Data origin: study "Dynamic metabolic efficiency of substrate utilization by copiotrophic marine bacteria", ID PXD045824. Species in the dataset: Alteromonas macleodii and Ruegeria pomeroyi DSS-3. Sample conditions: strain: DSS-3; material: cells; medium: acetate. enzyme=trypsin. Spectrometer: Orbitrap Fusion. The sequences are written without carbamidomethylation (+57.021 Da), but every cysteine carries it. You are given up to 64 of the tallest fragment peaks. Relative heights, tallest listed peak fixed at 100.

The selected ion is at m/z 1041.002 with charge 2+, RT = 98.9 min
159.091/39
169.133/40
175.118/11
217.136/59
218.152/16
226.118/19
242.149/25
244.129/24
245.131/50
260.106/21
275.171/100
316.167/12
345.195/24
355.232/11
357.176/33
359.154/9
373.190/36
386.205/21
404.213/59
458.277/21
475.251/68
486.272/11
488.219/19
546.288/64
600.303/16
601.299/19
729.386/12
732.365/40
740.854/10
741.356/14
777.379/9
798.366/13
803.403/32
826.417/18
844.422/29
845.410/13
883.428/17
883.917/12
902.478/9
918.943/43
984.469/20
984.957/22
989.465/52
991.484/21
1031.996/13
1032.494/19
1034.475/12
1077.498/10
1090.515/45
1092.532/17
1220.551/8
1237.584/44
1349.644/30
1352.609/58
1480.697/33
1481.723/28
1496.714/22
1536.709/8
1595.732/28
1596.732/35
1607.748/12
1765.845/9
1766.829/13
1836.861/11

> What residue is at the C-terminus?
K (lysine).

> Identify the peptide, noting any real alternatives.
IMAGLDKDFTGEAWAAEGAK
Probability correct: 99%

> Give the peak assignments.
159.091 W immonium
217.136 a2
218.152 y2
242.149 internal AGL
244.129 internal DK
245.131 b2
260.106 internal MAG
275.171 y3
316.167 b3
345.195 a4
357.176 internal AGLD
359.154 internal DKD
373.190 b4
386.205 y4-H2O
404.213 y4
458.277 a5
475.251 y5
486.272 b5
546.288 y6
601.299 b6
729.386 b7
732.365 y7
740.854 y14++
741.356 y14++ M+1
798.366 y15++
803.403 y8
826.417 b8-H2O
844.422 b8
883.428 y17++
918.943 y18++
984.469 y19++
989.465 y10
991.484 b9
1031.996 precursor-H2O++
1032.494 precursor-NH3++
1090.515 y11
1092.532 b10
1220.551 y12-NH3
1237.584 y12
1349.644 b13
1352.609 y13
1480.697 y14
1595.732 y15
1596.732 y15 M+1
1765.845 y17
1836.861 y18

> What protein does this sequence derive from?
Energy-dependent translational throttle protein EttA (ettA, Q5LW96, Ruegeria pomeroyi), residues 53 to 72.

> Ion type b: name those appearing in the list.
b2, b3, b4, b5, b6, b7, b8, b9, b10 and b13.

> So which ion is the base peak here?
mz=275.171; ion=y3; description=the last 3 residues (GAK), charge 1+